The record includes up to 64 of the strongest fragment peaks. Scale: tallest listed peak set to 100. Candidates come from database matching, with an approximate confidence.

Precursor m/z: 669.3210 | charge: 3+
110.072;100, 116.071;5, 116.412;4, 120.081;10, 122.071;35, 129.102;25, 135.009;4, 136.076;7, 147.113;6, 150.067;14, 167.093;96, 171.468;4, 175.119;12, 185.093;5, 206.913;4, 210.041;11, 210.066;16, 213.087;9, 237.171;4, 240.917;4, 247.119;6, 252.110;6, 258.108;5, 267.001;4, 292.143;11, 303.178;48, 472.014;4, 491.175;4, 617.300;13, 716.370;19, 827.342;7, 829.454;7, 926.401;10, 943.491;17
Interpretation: H[+57.0215]PDYDAAVHNIVAQDQR - very low; alternatively [+57.0215]-HPDYDAAVHNIVAQDQR - very low
Precursor neutral mass: 2004.941 Da
Peak labels (best match):
mz,ion
110.07,imm H
136.08,imm Y
167.09,a1
175.12,y1
185.09,int. PD-CO
213.09,int. PD
252.11,int. HN
258.11,int. DAA
292.14,b2
303.18,y2
491.18,int. PDYD
617.30,y5
716.37,y6
829.45,y7
926.40,b8
943.49,y8

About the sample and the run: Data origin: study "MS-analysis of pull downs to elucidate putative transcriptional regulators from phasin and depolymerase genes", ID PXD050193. Species: Cupriavidus necator H16. Conditions of this sample: strain: Re2058/pCB113 (derived from H16); material: promoter pull-down eluate from crude protein extract; medium: mineral salts medium with canola oil and urea; treatment: promoter DNA pull-down. Protein digestion was performed with trypsin. The measurements were made on Q Exactive HF. Fragments with a clear isotope pattern were recalculated as singly charged ions.